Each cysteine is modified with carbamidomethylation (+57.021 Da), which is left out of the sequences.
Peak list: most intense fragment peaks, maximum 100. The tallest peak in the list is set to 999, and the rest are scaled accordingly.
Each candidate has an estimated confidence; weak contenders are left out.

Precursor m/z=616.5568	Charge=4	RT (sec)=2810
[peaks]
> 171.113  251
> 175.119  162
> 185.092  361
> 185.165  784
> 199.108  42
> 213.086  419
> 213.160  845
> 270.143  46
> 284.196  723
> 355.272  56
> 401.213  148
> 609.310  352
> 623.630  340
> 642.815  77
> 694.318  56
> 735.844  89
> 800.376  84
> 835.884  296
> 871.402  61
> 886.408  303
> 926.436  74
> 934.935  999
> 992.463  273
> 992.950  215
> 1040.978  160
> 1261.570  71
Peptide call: LVAVPDPTAEADRAWFDAHPER
Certainty: 99%
Lower-ranked matches: none
Elemental formula: C110H163N31O34
Explained intensity: 95%
Cleavages seen: 14 of 21
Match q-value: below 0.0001
Taxon: Caulobacter vibrioides
Observed mass: 2462.198 Da
Residues whose order the peaks leave open: L1-V2, A11-D12, R13-W15, F16-D17, A18-H19, P20-E21
Annotation: 934.935 = y16^2, 213.160 = b2, 185.165 = a2, 284.196 = b3, 213.086 = PD internal, 185.092 = PD-28 internal, 609.310 = y5, 623.630 = y16^3, 886.408 = y15^2, 835.884 = y14^2, 992.463 = y17^2, 171.113 = VA internal, 175.119 = y1, 1040.978 = y18^2, 401.213 = y3, 735.844 = y12^2, 800.376 = y13^2, 642.815 = y10^2, 926.436 = y16-17^2, 871.402 = y7, 694.318 = y18^3, 270.143 = PTA internal, 199.108 = PT internal

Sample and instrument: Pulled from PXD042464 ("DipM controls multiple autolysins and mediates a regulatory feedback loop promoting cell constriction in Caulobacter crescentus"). Taxonomy: Caulobacter vibrioides. Proteins were digested with trypsin. Instrument: Q Exactive Plus (fragmentation by HCD).